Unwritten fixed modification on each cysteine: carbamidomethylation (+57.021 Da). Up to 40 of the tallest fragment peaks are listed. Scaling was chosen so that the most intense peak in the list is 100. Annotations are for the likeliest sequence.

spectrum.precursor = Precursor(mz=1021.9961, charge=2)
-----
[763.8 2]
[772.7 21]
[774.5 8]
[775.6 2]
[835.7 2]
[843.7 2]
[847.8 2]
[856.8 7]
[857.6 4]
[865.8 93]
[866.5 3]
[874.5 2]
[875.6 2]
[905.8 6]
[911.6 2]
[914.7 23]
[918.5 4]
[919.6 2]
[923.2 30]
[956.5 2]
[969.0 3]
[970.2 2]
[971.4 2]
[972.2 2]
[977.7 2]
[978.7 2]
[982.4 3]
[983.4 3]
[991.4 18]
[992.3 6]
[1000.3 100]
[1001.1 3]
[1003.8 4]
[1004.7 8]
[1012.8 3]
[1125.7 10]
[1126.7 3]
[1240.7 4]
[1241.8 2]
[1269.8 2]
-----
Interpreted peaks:
774.5 → y7
911.6 → y8 +H
1012.8 → y9 +T
1125.7 → y10 +I
1240.7 → y11 +D
772.7 → y13^2 +FR
865.8 → y15^2 +GE
923.2 → y16^2 +D
918.5 → b8
1269.8 → b11 +ITH
775.6 → y7+i
919.6 → b8+i
1126.7 → y10+i
1241.8 → y11+i
Peptide: TPDGEFRDITHPINSSTR 99%
PTMs: none
Theoretical neutral mass: 2041.9817 Da
Backbone bonds with an ion: 8 of 17
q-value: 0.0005
Measured neutral mass: 2041.978 Da

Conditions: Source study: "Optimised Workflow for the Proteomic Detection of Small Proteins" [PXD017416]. Sample organism: Bacillus subtilis subsp. subtilis str. 168. Recorded for this sample: strain: 168 trp+; material: cells (intracellular proteins); extract: Arg-C digest; method: LTQ Orbitrap Elite, CID. Ions fragmented via CID. Fragment m/z values are accurate only to about 0.5.